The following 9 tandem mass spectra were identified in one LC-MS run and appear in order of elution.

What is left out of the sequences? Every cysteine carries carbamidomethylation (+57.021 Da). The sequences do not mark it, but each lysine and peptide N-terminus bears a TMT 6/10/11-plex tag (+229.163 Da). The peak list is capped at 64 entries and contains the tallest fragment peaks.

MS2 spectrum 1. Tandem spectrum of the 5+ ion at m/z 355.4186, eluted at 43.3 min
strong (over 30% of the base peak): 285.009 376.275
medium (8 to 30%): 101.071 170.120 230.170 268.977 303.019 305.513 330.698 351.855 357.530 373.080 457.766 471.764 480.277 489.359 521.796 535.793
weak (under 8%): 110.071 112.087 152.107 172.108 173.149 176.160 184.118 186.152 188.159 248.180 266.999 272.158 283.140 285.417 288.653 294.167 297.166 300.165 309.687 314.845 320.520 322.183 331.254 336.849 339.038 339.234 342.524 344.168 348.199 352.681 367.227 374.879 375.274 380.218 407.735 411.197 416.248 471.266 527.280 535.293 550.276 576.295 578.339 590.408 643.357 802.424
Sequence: HHRPGQQITLK, 99%
Monoisotopic mass: 1772.0575 Da | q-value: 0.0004 | From protein: Complement C3 (C3, Q2UVX4) | Location: 572-582 | Order not shown by the fragments: H2-R3, P4-G5
Explained peaks:
m/z 376.28: y1
m/z 489.36: y2
m/z 590.41: y3
m/z 367.23: b1
m/z 184.12: b1^2+
m/z 330.70: b3^2+
m/z 407.74: b5^2+
m/z 272.16: b5^3+
m/z 471.76: b6^2+
m/z 314.85: b6^3+
m/z 535.79: b7^2+
m/z 357.53: b7^3+
m/z 643.36: b3-17
m/z 322.18: b3-17^2+
m/z 527.28: b7-17^2+
m/z 339.23: a1
m/z 283.14: internal-PGQ
m/z 411.20: internal-PGQQ
m/z 101.07: immonium Q
m/z 110.07: immonium H
m/z 112.09: immonium R-17
m/z 230.17: intact tag

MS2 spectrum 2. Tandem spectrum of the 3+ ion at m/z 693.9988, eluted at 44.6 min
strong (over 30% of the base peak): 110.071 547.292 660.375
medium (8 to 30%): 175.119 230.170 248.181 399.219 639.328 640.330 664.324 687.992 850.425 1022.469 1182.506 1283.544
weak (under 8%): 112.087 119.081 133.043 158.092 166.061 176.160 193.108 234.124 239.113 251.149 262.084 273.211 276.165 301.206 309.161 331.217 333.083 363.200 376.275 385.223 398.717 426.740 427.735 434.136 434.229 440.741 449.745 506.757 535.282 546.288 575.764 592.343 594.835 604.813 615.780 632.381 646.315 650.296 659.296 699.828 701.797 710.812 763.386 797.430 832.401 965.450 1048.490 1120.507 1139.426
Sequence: TTDLHTCGDSVETASTR, 99%
Monoisotopic mass: 2078.9742 Da | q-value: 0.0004 | From protein: Pantetheinase (VNN1, Q58CQ9) | Location: 406-422 | Order not shown by the fragments: T2-D3
Explained peaks:
m/z 175.12: y1
m/z 276.17: y2
m/z 363.20: y3
m/z 434.23: y4
m/z 535.28: y5
m/z 664.32: y6
m/z 763.39: y7
m/z 850.43: y8
m/z 965.45: y9
m/z 1022.47: y10
m/z 1182.51: y11
m/z 1283.54: y12
m/z 710.81: y13^2+
m/z 331.22: b1
m/z 547.29: b3
m/z 660.38: b4
m/z 797.43: b5
m/z 399.22: b5^2+
m/z 449.75: b6^2+
m/z 615.78: b9^2+
m/z 659.30: b10^2+
m/z 158.09: y1-17
m/z 646.32: y6-18
m/z 832.40: y8-18
m/z 701.80: y13-18^2+
m/z 440.74: b6-18^2+
m/z 650.30: b10-18^2+
m/z 699.83: b11-18^2+
m/z 632.38: a4
m/z 687.99: prec-18^3+
m/z 239.11: internal-HT
m/z 251.15: internal-LH
m/z 262.08: internal-TC
m/z 333.08: internal-CGD
m/z 110.07: immonium H
m/z 112.09: immonium R-17
m/z 133.04: immonium C(cam)
m/z 230.17: intact tag

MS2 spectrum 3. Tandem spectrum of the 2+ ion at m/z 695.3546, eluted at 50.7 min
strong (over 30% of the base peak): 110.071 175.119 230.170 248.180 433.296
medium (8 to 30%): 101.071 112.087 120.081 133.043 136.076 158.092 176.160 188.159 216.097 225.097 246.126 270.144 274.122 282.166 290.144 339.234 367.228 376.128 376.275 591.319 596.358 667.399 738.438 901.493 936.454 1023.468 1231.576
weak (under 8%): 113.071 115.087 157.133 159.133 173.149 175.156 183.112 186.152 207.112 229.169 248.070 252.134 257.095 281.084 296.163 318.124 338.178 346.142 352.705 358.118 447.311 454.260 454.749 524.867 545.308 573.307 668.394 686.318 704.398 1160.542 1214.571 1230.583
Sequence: HSHIFGFCR, 99%
Monoisotopic mass: 1388.6975 Da | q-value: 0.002 | Order not shown by the fragments: F5-G6, F7-C8
Explained peaks:
m/z 175.12: y1
m/z 936.45: y7
m/z 367.23: b1
m/z 454.26: b2
m/z 591.32: b3
m/z 704.40: b4
m/z 352.71: b4^2+
m/z 454.75: b6^2+
m/z 158.09: y1-17
m/z 318.12: y2-17
m/z 573.31: b3-18
m/z 339.23: a1
m/z 110.07: immonium H
m/z 112.09: immonium R-17
m/z 120.08: immonium F
m/z 133.04: immonium C(cam)
m/z 230.17: intact tag

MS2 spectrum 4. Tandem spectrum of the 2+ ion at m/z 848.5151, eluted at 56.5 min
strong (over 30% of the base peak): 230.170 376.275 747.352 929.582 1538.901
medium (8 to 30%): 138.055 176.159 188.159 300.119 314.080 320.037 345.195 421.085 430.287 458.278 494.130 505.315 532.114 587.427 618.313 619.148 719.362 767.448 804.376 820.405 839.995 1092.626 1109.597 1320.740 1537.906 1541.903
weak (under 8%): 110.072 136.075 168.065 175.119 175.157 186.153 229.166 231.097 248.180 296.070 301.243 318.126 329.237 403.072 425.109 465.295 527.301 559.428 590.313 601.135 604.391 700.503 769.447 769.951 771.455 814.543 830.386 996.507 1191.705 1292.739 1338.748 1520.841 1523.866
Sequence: KINDYVEK, 99%
Monoisotopic mass: 1695.0176 Da | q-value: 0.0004 | From protein: Alpha-1-antiproteinase (SERPINA1, P34955) | Location: 178-185 | Order not shown by the fragments: none
Explained peaks:
m/z 376.28: y1
m/z 505.32: y2
m/z 604.39: y3
m/z 767.45: y4
m/z 996.51: y6
m/z 1109.60: y7
m/z 587.43: b1
m/z 700.50: b2
m/z 814.54: b3
m/z 929.58: b4
m/z 465.30: b4^2+
m/z 1092.63: b5
m/z 1191.71: b6
m/z 1320.74: b7
m/z 559.43: a1
m/z 840.00: prec-17^2+
m/z 136.08: immonium Y
m/z 230.17: intact tag

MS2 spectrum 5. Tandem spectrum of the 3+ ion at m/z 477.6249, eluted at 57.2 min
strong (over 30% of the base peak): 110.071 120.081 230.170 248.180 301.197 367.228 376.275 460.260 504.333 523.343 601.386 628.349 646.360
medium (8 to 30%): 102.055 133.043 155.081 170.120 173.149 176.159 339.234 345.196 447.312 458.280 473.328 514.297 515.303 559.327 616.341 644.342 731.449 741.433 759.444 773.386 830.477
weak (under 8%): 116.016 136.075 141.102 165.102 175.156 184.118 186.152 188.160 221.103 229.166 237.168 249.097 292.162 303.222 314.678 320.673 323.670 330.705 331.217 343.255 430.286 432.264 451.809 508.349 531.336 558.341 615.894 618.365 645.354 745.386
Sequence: TEVSIAPGAK, 99%
Monoisotopic mass: 1429.8546 Da | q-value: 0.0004 | From protein: Inter-alpha-trypsin inhibitor heavy chain 2 (ITIH2, A0AAA9RW75) | Location: 240-249 | Order not shown by the fragments: none
Explained peaks:
m/z 376.28: y1
m/z 447.31: y2
m/z 504.33: y3
m/z 601.39: y4
m/z 301.20: y4^2+
m/z 331.22: b1
m/z 460.26: b2
m/z 559.33: b3
m/z 646.36: b4
m/z 759.44: b5
m/z 830.48: b6
m/z 430.29: y2-17
m/z 628.35: b4-18
m/z 741.43: b5-18
m/z 303.22: a1
m/z 432.26: a2
m/z 531.34: a3
m/z 618.37: a4
m/z 731.45: a5
m/z 102.06: immonium E
m/z 230.17: intact tag

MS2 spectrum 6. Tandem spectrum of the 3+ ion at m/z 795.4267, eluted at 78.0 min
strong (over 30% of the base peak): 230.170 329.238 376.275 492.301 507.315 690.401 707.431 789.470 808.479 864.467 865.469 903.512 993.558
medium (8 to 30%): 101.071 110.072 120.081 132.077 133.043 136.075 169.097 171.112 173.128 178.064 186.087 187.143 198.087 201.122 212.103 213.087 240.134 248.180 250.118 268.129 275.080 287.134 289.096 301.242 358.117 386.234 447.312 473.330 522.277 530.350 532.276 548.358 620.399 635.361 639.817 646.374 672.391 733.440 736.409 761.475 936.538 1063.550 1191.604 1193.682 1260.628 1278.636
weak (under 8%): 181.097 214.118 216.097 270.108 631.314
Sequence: VYPTVNCQSLGQTSLMK, 99%
Monoisotopic mass: 2383.2645 Da | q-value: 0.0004 | From protein: Thiol proteinase inhibitor (KNG1, A0A140T8C8) | Location: 356-372 | Order not shown by the fragments: P3-T4
Explained peaks:
m/z 376.28: y1
m/z 507.32: y2
m/z 620.40: y3
m/z 707.43: y4
m/z 808.48: y5
m/z 936.54: y6
m/z 993.56: y7
m/z 1193.68: y9
m/z 329.24: b1
m/z 492.30: b2
m/z 690.40: b4
m/z 789.47: b5
m/z 903.51: b6
m/z 1063.55: b7
m/z 1191.60: b8
m/z 1278.64: b9
m/z 672.39: b4-18
m/z 1260.63: b9-18
m/z 301.24: a1
m/z 761.48: a5
m/z 171.11: internal-LG
m/z 173.13: internal-TV-28
m/z 186.09: internal-GQ
m/z 198.09: internal-QS-18
m/z 201.12: internal-TV
m/z 214.12: internal-VN
m/z 216.10: internal-QS
m/z 275.08: internal-NC
m/z 287.13: internal-GQT
m/z 289.10: internal-CQ
m/z 101.07: immonium Q
m/z 133.04: immonium C(cam)
m/z 136.08: immonium Y
m/z 230.17: intact tag

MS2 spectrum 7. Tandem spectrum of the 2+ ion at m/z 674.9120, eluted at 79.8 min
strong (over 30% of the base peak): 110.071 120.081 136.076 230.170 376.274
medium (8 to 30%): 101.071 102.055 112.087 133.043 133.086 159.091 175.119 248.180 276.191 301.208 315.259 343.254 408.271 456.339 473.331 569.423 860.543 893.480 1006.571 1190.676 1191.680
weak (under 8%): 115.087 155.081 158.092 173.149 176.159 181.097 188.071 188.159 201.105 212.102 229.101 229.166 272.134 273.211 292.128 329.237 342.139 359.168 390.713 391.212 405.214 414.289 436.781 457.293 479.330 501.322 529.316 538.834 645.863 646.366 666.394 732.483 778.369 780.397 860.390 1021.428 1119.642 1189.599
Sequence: LLIYQISNR, 99%
Monoisotopic mass: 1347.8077 Da | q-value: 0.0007 | From protein: Ig-like domain-containing protein (A0A3Q1NKQ0) | Location: 51-59 | Order not shown by the fragments: I6-N8
Explained peaks:
m/z 175.12: y1
m/z 780.40: y6
m/z 893.48: y7
m/z 1006.57: y8
m/z 343.25: b1
m/z 456.34: b2
m/z 569.42: b3
m/z 732.48: b4
m/z 860.54: b5
m/z 158.09: y1-17
m/z 272.13: y2-17
m/z 359.17: y3-17
m/z 315.26: a1
m/z 666.39: prec-17^2+
m/z 405.21: internal-IYQ
m/z 101.07: immonium Q
m/z 112.09: immonium R-17
m/z 136.08: immonium Y
m/z 230.17: intact tag

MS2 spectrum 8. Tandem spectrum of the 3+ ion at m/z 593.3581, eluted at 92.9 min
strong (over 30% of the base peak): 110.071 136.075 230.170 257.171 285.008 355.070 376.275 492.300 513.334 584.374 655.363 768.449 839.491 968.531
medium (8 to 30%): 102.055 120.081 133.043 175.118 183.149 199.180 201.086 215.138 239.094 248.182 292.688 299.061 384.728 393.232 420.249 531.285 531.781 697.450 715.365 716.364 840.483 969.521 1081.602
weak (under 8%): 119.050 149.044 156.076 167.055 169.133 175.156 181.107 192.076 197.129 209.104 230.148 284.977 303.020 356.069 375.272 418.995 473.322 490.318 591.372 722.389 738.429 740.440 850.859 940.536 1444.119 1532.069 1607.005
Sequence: YVYIAELLAHK, 99%
Monoisotopic mass: 1777.0544 Da | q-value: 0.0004 | From protein: Paraoxonase (PON1, Q2KIW1) | Location: 234-244 | Order not shown by the fragments: none
Explained peaks:
m/z 376.28: y1
m/z 513.33: y2
m/z 257.17: y2^2+
m/z 584.37: y3
m/z 292.69: y3^2+
m/z 697.45: y4
m/z 393.23: b1
m/z 492.30: b2
m/z 655.36: b3
m/z 768.45: b4
m/z 839.49: b5
m/z 968.53: b6
m/z 1081.60: b7
m/z 940.54: a6
m/z 181.11: internal-AH-28
m/z 201.09: internal-AE
m/z 209.10: internal-AH
m/z 102.06: immonium E
m/z 110.07: immonium H
m/z 136.08: immonium Y
m/z 230.17: intact tag

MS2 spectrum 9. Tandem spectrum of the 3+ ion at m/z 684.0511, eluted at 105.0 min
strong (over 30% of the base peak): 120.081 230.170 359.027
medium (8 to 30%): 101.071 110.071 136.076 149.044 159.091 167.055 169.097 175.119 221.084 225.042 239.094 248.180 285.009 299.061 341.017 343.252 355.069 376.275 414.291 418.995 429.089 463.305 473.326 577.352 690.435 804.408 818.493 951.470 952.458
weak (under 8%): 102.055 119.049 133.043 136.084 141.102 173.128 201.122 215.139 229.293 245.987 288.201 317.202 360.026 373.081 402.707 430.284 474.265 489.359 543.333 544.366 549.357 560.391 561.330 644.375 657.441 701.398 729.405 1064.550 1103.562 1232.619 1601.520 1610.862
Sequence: LAYLQPALFCGLGELR, 99%
Monoisotopic mass: 2049.1284 Da | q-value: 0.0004 | From protein: Insulin-like growth factor-binding protein complex acid labile subunit (IGFALS, A0AAA9TBM6) | Location: 295-310 | Order not shown by the fragments: P6-A7, G11-L12, G13-E14
Explained peaks:
m/z 175.12: y1
m/z 288.20: y2
m/z 474.27: y4
m/z 644.38: y6
m/z 804.41: y7
m/z 402.71: y7^2+
m/z 951.47: y8
m/z 1064.55: y9
m/z 343.25: b1
m/z 414.29: b2
m/z 577.35: b3
m/z 690.44: b4
m/z 818.49: b5
m/z 549.36: a3
m/z 101.07: immonium Q
m/z 102.06: immonium E
m/z 120.08: immonium F
m/z 133.04: immonium C(cam)
m/z 136.08: immonium Y
m/z 230.17: intact tag

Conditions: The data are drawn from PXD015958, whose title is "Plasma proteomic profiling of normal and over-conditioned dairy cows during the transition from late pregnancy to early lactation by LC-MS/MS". Biological source: Bos taurus. Recorded for this sample: strain: Holstein; material: blood plasma. The digest was prepared with trypsin. Spectra were acquired on Q Exactive Plus.